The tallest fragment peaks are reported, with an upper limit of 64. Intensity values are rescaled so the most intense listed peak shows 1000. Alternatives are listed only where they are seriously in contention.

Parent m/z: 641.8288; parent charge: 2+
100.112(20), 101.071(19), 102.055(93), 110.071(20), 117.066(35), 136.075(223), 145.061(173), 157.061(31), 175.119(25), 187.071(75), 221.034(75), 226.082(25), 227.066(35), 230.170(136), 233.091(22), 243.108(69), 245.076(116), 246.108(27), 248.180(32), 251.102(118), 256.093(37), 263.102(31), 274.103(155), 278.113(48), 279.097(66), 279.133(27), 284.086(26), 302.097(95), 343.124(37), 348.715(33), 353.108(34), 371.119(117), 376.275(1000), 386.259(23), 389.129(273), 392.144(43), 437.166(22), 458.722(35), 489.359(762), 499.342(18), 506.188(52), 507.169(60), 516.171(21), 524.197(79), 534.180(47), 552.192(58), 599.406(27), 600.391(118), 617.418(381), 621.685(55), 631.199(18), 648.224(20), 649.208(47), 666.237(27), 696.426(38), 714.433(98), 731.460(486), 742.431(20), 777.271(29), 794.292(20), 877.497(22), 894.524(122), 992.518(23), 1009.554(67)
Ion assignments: immonium Q 101.071; immonium E 102.055; a2 117.066; immonium Y 136.075; b2 145.061; int GE 187.071; int ED-H2O 227.066; whole tag 230.170; int NQ 243.108; int ED 245.076; a3 246.108; int DY-CO 251.102; b3-H2O 256.093; b3 274.103; int YN 278.113; int DY 279.097; int GED-H2O 284.086; int GED 302.097; b4-H2O 371.119; y1 376.275; b4 389.129; y2 489.359; a5 524.197; b5-H2O 534.180; b5 552.192; y3-H2O 599.406; y3-NH3 600.391; y3 617.418; b6-H2O 648.224; b6-NH3 649.208; b6 666.237; y4-NH3 714.433; y4 731.460; b7-NH3 777.271; b7 794.292; y5-NH3 877.497; y5 894.524; y6-NH3 992.518; y6 1009.554
Candidates: {"SGEDYNQLK[TMT6plex]": 0.99}
Chemical formula: C52[13C]4H88N13[15N]O20; Source protein: Trigger factor (tig, A0A6P1ZGE1); Observed mass: 1281.643 Da; Order not fixed by the main ion series: S1-G2

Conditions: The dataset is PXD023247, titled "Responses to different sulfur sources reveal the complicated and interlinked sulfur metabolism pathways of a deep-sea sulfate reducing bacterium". The material is from Oceanidesulfovibrio marinus. Recorded for this sample: run type: fraction series; strain: CS1; material: cells. Digestion was done with trypsin. MS instrument: Q Exactive Plus | fragmentation: HCD.